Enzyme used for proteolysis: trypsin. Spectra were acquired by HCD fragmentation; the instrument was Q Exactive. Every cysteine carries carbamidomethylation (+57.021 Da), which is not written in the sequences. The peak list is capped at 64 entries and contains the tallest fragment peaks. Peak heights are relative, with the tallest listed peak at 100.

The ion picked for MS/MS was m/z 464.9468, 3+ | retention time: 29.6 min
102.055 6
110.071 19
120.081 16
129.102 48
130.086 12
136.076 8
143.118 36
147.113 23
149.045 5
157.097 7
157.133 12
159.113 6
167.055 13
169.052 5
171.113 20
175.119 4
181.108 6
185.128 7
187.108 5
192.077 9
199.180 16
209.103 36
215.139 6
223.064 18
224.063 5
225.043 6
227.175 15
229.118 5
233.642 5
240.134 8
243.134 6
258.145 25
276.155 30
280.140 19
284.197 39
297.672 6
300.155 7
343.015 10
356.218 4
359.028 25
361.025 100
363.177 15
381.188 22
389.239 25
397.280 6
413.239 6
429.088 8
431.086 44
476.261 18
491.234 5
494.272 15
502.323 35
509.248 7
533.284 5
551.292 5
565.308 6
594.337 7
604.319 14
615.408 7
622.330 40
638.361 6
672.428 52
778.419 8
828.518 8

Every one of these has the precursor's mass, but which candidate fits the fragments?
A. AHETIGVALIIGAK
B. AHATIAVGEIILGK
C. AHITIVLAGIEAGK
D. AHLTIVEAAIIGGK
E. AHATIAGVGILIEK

Best fit: E
The b and y ion matches total 2 for A, 9 for B, 2 for C, 2 for D and 14 for E.

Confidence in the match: very strong
Ions assigned:
| m/z | ion |
|---|---|
| 672.428 | y6 |
| 129.102 | y1-H2O |
| 622.330 | b7 |
| 284.197 | internal GIL |
| 209.103 | b2 |
| 143.118 | internal GI-CO |
| 502.323 | y4 |
| 276.155 | y2 |
| 389.239 | y3 |
| 258.145 | y2-H2O |
| 147.113 | y1 |
| 381.188 | b4 |
| 171.113 | internal GI |
| 280.140 | b3 |
| 110.071 | H immonium |
| 476.261 | b5-H2O |
| 199.180 | internal IL-CO |
| 363.177 | b4-H2O |
| 227.175 | internal IL |
| 494.272 | b5 |
| 604.319 | b7-H2O |
| 157.133 | internal IA-CO |
| 130.086 | y1-NH3 |
| 828.518 | y8 |
| 778.419 | b9 |
| 157.097 | internal GV |
| 615.408 | y5 |
| 185.128 | internal IA |
| 594.337 | a7 |
| 243.134 | internal IE |
| 102.055 | E immonium |
| 215.139 | internal TI |
| 181.108 | a2 |
| 565.308 | b6 |
| 397.280 | internal GILI |
| 356.218 | internal LIE |